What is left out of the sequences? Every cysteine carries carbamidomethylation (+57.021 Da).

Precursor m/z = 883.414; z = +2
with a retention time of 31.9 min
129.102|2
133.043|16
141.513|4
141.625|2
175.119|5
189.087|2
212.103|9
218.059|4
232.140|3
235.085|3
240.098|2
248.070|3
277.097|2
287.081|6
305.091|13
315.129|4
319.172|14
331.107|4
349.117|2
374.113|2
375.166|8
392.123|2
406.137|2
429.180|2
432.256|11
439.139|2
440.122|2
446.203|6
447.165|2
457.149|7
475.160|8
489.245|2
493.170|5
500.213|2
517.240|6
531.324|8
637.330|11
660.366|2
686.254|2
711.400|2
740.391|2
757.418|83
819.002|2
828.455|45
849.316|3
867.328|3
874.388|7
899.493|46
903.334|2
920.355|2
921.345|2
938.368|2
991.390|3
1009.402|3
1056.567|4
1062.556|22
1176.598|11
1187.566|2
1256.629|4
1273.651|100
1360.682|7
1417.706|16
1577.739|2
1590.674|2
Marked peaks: 175.119 = y1, 232.140 = y2, 319.172 = y3, 432.256 = y4, 531.324 = y5, 660.366 = y6, 757.418 = y7, 828.455 = y8, 899.493 = y9, 1062.556 = y10, 1176.598 = y11, 1273.651 = y12, 637.330 = y12(2+), 1360.682 = y13, 1417.706 = y14, 1577.739 = y15, 189.087 = b2, 349.117 = b3, 406.137 = b4, 493.170 = b5, 867.328 = b8, 938.368 = b9, 1009.402 = b10, 740.391 = y7-17, 1256.629 = y12-17, 331.107 = b3-18, 475.160 = b5-18, 686.254 = b7-18, 849.316 = b8-18, 920.355 = b9-18, 921.345 = b9-17, 991.390 = b10-18, 212.103 = int. PN, 218.059 = int. CG, 248.070 = int. SC, 287.081 = int. SCG-18, 305.091 = int. SCG, 375.166 = int. PNY, 392.123 = int. SCGS, 446.203 = int. PNYA, 517.240 = int. PNYAA, 133.043 = imm. C(cam)
Plausible peptides:
#1 TSCGSPNYAAPEVISGR	very strong
Modifications: only the fixed ones | Molecular formula: C73H116N22O27S | Calculated monoisotopic mass: 1764.8101 Da | Bond coverage: 15 of 16 | Observed mass: 1764.813 Da

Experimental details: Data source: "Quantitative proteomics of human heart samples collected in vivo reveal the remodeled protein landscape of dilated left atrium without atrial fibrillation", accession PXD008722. The sample was prepared from Homo sapiens. Conditions of this sample: material: right atrium biopsy; clinical group: mitral valve regurgitation; fraction: 5. The peptides come from proteins digested with trypsin. Run on Q Exactive, fragmented with HCD.